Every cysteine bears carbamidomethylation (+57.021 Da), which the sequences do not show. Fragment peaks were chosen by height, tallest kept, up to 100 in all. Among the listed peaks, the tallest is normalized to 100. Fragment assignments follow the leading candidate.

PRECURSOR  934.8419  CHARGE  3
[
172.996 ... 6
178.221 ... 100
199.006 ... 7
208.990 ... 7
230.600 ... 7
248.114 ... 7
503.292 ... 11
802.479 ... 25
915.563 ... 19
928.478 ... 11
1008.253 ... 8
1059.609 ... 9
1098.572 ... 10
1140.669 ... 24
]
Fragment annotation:
ion	m/z
y5	503.292
y8	802.479
y9	915.563
y11	1140.669
b7	928.478
b9	1098.572
Best candidate: SELENIK[GG]GIFVFGNPQLSVIALGSR (fairly confident)
Mods: a diglycine remnant of ubiquitin on K7 | Monoisotopic mass: 2801.5076 Da | Error: -1.3 ppm | Cleavages seen: 6 of 24 | Source protein: Sphingosine-1-phosphate lyase 1 (SGPL1, O95470) | Organism: Homo sapiens | Order not shown by the fragments: S1-K7, G8-I9, F10-N14, P15-Q16, S18-I20, A21-R25

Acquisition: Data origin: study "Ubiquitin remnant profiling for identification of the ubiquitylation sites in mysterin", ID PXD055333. Organism of origin: Homo sapiens. Digestion of the proteins employed trypsin. How were the spectra acquired? On Orbitrap Fusion Lumos, using HCD.